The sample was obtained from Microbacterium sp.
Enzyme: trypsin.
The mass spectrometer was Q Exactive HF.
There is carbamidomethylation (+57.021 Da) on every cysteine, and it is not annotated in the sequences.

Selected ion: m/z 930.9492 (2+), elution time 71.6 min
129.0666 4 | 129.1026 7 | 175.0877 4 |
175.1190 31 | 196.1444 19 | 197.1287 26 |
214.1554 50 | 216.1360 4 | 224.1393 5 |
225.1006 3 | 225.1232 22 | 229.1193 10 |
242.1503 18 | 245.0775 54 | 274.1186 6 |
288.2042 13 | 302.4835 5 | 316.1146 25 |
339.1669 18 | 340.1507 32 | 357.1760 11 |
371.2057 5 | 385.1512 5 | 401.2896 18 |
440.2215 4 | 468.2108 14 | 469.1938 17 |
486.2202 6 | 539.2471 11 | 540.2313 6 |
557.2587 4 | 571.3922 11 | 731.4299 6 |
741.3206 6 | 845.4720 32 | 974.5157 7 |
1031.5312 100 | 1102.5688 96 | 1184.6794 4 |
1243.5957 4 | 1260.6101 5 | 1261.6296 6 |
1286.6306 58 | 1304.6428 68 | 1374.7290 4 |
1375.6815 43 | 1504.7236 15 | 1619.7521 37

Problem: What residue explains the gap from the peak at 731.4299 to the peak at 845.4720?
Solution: The match is asparagine (N): gap 114.0421, residue mass 114.0429.

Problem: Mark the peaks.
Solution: 129.0666 -> int. AG | 175.1190 -> y1 | 214.1554 -> a2 | 224.1393 -> b2-18 | 225.1232 -> b2-17 | 229.1193 -> int. LD | 242.1503 -> b2 | 245.0775 -> int. DE | 274.1186 -> int. AW[Oxidation] | 288.2042 -> y2 | 316.1146 -> int. DEA | 339.1669 -> b3-18 | 340.1507 -> b3-17 | 357.1760 -> b3 | 401.2896 -> y3 | 468.2108 -> b4-18 | 469.1938 -> b4-17 | 486.2202 -> b4 | 539.2471 -> b5-18 | 540.2313 -> b5-17 | 557.2587 -> b5 | 571.3922 -> y5 | 731.4299 -> y6 | 741.3206 -> b6-18 | 845.4720 -> y7 | 974.5157 -> y8 | 1031.5312 -> y9 | 1102.5688 -> y10 | 1286.6306 -> y11-18 | 1304.6428 -> y11 | 1375.6815 -> y12 | 1504.7236 -> y13 | 1619.7521 -> y14

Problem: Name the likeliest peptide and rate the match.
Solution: QLDEAW[Oxidation]AGENCGLLLR
Chance of being right: 90%

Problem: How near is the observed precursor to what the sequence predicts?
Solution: The theoretical value, m/z 930.9491, yields a relative error of +0.1 ppm.

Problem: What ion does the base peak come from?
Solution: The ion y9 gives the peak at m/z 1031.5312; it corresponds to the last 9 residues (GENCGLLLR), charge 1+.